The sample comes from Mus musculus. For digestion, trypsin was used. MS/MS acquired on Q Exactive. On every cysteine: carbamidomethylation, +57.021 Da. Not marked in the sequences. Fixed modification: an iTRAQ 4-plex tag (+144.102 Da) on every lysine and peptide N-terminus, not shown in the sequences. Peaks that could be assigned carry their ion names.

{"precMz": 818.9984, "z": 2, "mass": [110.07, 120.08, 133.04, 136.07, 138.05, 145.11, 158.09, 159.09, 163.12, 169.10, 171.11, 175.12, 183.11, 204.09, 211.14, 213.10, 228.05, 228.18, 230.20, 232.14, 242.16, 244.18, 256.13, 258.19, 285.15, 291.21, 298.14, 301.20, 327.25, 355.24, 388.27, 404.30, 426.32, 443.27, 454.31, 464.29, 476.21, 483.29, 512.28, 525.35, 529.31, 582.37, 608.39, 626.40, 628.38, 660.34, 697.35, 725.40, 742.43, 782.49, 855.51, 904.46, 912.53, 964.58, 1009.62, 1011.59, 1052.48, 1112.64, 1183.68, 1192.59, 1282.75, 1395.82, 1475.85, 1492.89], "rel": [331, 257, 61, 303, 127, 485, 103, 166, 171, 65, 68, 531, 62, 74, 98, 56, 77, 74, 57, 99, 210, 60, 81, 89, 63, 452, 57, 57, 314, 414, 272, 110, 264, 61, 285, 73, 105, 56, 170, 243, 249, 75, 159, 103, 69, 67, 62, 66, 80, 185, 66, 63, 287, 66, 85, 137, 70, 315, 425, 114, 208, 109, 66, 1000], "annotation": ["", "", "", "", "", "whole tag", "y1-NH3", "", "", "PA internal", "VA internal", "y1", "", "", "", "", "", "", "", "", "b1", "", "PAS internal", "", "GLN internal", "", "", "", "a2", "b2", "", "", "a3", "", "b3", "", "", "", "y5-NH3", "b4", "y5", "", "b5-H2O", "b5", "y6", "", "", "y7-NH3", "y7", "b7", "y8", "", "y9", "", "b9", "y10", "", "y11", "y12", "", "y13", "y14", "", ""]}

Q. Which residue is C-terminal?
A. Arginine, written R.

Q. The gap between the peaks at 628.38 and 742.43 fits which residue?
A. Difference 114.05, in line with asparagine (N) (residue mass 114.04).

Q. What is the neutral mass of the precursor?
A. Result 1635.982 Da; calc: (m/z − 1.00728) × 2.

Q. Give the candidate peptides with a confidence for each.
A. PLVATVGLNVPASVR (0.99)

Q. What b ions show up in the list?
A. b1, b2, b3, b4, b5, b7 and b9.

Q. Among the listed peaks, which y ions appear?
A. y1, y5, y6, y7, y8, y9, y10, y11, y12, y13 and y14.